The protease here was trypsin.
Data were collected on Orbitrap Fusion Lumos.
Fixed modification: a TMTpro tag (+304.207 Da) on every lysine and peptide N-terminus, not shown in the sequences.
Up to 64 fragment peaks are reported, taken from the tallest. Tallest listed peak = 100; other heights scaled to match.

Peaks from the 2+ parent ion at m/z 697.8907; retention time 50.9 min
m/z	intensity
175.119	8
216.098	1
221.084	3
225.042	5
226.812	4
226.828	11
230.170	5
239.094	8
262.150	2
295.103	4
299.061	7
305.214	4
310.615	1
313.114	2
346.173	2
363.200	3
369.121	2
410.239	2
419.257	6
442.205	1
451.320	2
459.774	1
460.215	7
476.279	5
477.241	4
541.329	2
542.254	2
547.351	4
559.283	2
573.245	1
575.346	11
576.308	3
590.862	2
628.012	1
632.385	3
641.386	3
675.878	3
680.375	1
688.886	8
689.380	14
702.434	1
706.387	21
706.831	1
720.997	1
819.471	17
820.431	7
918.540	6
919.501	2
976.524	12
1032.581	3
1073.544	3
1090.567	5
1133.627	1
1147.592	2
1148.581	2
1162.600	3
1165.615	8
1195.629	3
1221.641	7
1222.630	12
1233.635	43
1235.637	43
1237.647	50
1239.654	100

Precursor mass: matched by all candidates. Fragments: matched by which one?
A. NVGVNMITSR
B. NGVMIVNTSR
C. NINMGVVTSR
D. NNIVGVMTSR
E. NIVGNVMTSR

The answer is NGVMIVNTSR, option B. b and y ions matched: 11 for A, 16 for B, 7 for C, 7 for D and 7 for E.

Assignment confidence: high
Fragment ions: 175.119 -> y1; 262.150 -> y2; 305.214 -> cleaved tag; 346.173 -> y3-NH3; 363.200 -> y3; 419.257 -> b1; 460.215 -> y4-NH3; 476.279 -> b2; 477.241 -> y4; 547.351 -> a3; 559.283 -> y5-NH3; 575.346 -> b3; 576.308 -> y5; 688.886 -> precursor-H2O++; 706.387 -> b4; 819.471 -> b5; 820.431 -> y7; 918.540 -> b6; 919.501 -> y8; 976.524 -> y9; 1032.581 -> b7; 1133.627 -> b8